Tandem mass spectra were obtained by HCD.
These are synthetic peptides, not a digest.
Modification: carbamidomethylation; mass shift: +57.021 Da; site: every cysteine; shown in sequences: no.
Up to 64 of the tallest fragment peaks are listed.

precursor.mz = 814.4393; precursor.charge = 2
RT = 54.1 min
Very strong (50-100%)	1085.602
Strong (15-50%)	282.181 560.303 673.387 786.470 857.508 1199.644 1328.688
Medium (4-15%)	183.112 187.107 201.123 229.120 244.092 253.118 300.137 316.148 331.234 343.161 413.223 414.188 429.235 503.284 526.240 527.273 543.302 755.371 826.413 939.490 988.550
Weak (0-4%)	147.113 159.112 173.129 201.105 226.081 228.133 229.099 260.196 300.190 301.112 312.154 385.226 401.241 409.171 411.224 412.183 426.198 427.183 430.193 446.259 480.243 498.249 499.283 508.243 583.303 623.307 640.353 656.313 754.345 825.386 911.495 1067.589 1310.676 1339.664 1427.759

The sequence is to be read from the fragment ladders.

The precursor at m/z 814.4393, charge 2+, has a neutral mass of 1626.864 Da.

The y series is read from the C-terminus and starts from water plus a proton (19.018):
y1 147.113: +128.095 = K
y2 260.196: +113.083 = L/I
y3 331.234: +71.038 = A
y4 446.259: +115.025 = D
y5 503.284: +57.025 = G
y6 560.303: +57.019 = G
y7 673.387: +113.084 = L/I
y8 786.470: +113.083 = L/I
y9 857.508: +71.038 = A
y10 988.550: +131.042 = M
y11 1085.602: +97.052 = P
y12 1199.644: +114.042 = N
y13 1328.688: +129.044 = E
y14 1427.759: +99.071 = V
Delta mass, final y ion to intact peptide (MH+): 200.11 = a gap that fits L/I + S, or T + V (order open)

Start at 1.007 (a proton) and follow the b series from the N-terminus:
b2 201.123: +200.116 = a gap that fits L/I + S, or T + V (order open)
b3 300.190: +99.067 = V
b4 429.235: +129.045 = E

Sequence with mass gaps: <200.116>VENPMALLGGDALK. Leu and Ile weigh the same, so both are written L.

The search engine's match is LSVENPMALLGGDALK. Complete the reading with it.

- LS: calculated 200.116, observed 200.116
Peptide mass: 1626.865 Da (calculated).

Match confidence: 0.99
Ions assigned:
147.113 y1
260.196 y2
331.234 y3
446.259 y4
503.284 y5
560.303 y6
673.387 y7
786.470 y8
857.508 y9
988.550 y10
1085.602 y11
543.302 y11 2+
1199.644 y12
1328.688 y13
1427.759 y14
201.123 b2
300.190 b3
429.235 b4
385.226 y8-NH3 2+
1067.589 y11-H2O
1310.676 y13-H2O
183.112 b2-H2O
282.181 b3-H2O
411.224 b4-H2O
623.307 b6-NH3
754.345 b7-NH3
825.386 b8-NH3
173.129 a2
401.241 a4
159.112 int(SV-CO)
187.107 int(SV)
201.105 int(PM-CO)
226.081 int(EN-H2O)
228.133 int(LGG)
229.099 int(PM)
229.120 int(VE)
244.092 int(EN)
300.137 int(PMA)
301.112 int(GGDA)
316.148 int(SVE)
343.161 int(VEN)
413.223 int(PMAL)
430.193 int(SVEN)